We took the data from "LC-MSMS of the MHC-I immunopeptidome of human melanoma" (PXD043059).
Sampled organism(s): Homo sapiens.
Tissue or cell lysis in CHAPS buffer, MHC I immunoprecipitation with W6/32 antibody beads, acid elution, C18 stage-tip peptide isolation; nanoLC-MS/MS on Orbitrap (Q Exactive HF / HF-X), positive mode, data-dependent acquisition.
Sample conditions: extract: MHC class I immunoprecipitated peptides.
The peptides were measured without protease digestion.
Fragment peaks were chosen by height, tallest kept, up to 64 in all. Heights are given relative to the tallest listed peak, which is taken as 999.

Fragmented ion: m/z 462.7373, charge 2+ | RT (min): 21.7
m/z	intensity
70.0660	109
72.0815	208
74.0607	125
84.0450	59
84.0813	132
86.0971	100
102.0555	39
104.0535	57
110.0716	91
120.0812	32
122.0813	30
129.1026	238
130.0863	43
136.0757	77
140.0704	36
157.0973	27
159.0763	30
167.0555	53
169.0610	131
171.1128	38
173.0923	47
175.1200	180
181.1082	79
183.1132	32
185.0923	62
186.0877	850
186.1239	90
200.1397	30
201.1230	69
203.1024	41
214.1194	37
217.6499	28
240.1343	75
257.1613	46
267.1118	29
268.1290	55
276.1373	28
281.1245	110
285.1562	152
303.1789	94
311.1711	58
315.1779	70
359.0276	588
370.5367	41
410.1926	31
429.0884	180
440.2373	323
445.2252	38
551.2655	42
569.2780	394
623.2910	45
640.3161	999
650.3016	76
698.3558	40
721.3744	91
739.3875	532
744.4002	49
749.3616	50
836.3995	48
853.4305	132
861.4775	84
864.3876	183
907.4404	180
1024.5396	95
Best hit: ANVAEHQR, very strong
Calculated mass: 923.4573 Da
Error: +2.9 ppm
Explained intensity: 58%
Bonds covered: 7 of 7
Protein's organism: Homo sapiens
Observed mass: 923.460 Da
Order not shown by the fragments: none
Peak annotations:
72.0815	immonium V
84.0450	immonium E-18
102.0555	immonium E
110.0716	immonium H
169.0610	b2-17
171.1128	internal-VA
175.1200	y1
186.0877	b2
186.1239	internal-NV-28
214.1194	internal-NV
257.1613	a3
267.1118	internal-EH
268.1290	b3-17
276.1373	y4-18(2+)
285.1562	b3
303.1789	y2
440.2373	y3
551.2655	y4-18
569.2780	y4
623.2910	y5-17
640.3161	y5
721.3744	y6-18
739.3875	y6
836.3995	y7-17
853.4305	y7